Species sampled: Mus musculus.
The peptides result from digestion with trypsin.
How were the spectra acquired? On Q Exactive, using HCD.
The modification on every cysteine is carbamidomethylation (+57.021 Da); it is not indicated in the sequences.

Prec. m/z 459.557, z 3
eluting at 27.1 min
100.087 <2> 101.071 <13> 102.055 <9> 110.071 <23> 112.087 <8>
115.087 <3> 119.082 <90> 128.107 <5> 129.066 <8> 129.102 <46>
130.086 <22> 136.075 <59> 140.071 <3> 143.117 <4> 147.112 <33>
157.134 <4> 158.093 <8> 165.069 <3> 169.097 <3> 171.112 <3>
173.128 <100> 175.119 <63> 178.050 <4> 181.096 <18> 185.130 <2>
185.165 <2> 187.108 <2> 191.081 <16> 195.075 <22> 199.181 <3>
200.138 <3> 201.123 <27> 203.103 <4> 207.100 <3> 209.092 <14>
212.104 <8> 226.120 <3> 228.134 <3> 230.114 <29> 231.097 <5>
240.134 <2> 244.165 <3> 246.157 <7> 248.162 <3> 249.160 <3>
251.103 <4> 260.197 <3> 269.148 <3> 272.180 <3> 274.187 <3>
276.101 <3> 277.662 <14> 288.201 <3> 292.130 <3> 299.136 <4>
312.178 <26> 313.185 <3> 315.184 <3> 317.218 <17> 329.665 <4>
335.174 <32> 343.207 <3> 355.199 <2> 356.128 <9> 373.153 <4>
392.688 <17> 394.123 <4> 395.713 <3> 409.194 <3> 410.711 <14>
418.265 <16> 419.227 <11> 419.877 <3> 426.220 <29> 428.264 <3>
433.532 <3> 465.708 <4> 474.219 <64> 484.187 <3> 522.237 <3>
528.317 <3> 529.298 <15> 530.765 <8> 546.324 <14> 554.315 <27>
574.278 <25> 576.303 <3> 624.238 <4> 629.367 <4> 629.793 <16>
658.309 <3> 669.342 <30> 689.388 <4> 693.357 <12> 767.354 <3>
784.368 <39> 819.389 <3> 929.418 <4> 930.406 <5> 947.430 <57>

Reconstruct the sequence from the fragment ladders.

Precursor (3+) at m/z 459.557: neutral mass 1375.649 Da.

The y series is read from the C-terminus and starts from water plus a proton (19.018):
y1 175.119: +156.101 = R
y2 312.178: +137.059 = H
y3 426.220: +114.042 = N
y4 554.315: +128.095 = K
y5 669.342: +115.027 = D
y6 784.368: +115.026 = D
y7 947.430: +163.062 = Y
Gap between the last y ion and the whole peptide (MH+): 429.23 = unidentified residues

That gives {429.23}YDDKNHR; these steps do not settle the rest.

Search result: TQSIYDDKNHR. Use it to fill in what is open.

429.23 = TQSI (calculated 429.222)
Calculated mass 1375.648 Da; observed 1375.649 Da.

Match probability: 99%
Ions assigned:
imm Q: 101.071
imm H: 110.071
imm R-NH3: 112.087
imm Y: 136.075
y1-NH3: 158.093
SI-CO internal: 173.128
y1: 175.119
SI internal: 201.123
b2-H2O: 212.104
b2: 230.114
y4-NH3(2+): 269.148
y4(2+): 277.662
b3-H2O: 299.136
y2: 312.178
y5(2+): 335.174
y6(2+): 392.688
YDD internal: 394.123
y3-NH3: 409.194
y3: 426.220
y7-NH3(2+): 465.708
y7(2+): 474.219
y8(2+): 530.765
y4: 554.315
y9(2+): 574.278
y10-NH3(2+): 629.793
y5: 669.342
y6: 784.368
y7-H2O: 929.418
y7-NH3: 930.406
y7: 947.430